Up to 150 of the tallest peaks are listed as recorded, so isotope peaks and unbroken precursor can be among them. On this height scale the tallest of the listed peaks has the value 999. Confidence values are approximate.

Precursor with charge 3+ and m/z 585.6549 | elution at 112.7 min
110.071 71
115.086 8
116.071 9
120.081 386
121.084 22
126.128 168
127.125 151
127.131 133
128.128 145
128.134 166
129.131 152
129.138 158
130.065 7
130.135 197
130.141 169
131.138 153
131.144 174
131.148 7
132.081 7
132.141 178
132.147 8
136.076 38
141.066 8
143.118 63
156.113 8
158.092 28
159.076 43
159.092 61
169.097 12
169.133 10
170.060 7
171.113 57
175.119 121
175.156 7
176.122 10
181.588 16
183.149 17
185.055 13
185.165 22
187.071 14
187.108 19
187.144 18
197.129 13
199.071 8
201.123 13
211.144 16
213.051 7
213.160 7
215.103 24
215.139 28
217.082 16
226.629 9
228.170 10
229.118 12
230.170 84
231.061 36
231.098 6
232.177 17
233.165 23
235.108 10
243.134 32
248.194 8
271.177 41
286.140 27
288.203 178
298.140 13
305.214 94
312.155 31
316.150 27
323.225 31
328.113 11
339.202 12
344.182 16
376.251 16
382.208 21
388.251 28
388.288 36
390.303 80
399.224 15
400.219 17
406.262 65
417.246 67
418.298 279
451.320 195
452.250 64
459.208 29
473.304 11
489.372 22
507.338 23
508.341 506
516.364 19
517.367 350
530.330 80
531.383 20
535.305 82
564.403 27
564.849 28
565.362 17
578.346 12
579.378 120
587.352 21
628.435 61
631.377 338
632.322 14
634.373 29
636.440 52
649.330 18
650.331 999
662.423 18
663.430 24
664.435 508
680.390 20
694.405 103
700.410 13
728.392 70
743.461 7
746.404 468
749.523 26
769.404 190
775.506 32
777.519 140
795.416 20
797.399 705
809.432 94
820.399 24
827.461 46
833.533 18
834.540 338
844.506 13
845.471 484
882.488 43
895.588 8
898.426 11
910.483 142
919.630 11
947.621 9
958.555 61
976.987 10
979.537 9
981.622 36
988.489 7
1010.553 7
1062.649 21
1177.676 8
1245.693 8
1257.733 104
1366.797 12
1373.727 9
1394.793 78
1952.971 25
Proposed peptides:
1) [TMTpro]-TEDFIVDTLELR, probability 99%
Mods: a TMTpro tag on the N-terminus; Elemental formula: C72[13C]7H128N16[15N]2O26; Calculated monoisotopic mass: 1753.9423 Da; Precursor error: +0.3 ppm; Bonds covered: 11 of 11; Protein match: Exosome complex component 10 (Exosc10, P56960); Species: Mus musculus; Precursor neutral mass: 1753.943 Da; Stretches of unproven order: none
Peak assignments: Imm-F at 120.081, Imm-F 13C at 121.084, reporter ion at 126.128, reporter ion at 127.125, reporter ion at 127.131, reporter ion at 128.128, reporter ion at 128.134, reporter ion at 129.131, reporter ion at 129.138, reporter ion at 130.135, reporter ion at 130.141, reporter ion at 131.138, reporter ion at 131.144, reporter ion at 131.148, reporter ion at 132.141, reporter ion at 132.147, y1-NH3 at 158.092, y1 at 175.119, y1 13C at 176.122, internal IV-CO at 185.165, internal VD-CO at 187.108, internal TL-CO at 187.144, internal TL-H2O at 197.129, internal DT-H2O at 199.071, internal IV at 213.160, internal VD at 215.103, internal TL at 215.139, internal DT at 217.082, internal LE at 243.134, y2-NH3 at 271.177, y2 at 288.203, internal VDT-H2O at 298.140, tag ion at 305.214, internal VDT at 316.150, internal TLE at 344.182, y3-NH3 at 400.219, b1 at 406.262, y3 at 417.246, internal DTLE at 459.208, y4 at 530.330, b2 at 535.305, y5 at 631.377, b3-H2O at 632.322, b3 at 650.331, y6-H2O at 728.392, y6 at 746.404, a4 at 769.404, b4 at 797.399, y7-H2O at 827.461, y7 at 845.471, a5 at 882.488, b5 at 910.483, y8 at 958.555

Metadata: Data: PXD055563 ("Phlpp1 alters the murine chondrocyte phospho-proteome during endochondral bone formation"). The sample is from Mus musculus. Sample details: material: chondrocytes; extract: total protein (unenriched); fraction: 07. Digested with trypsin. Measured on Orbitrap Fusion Lumos.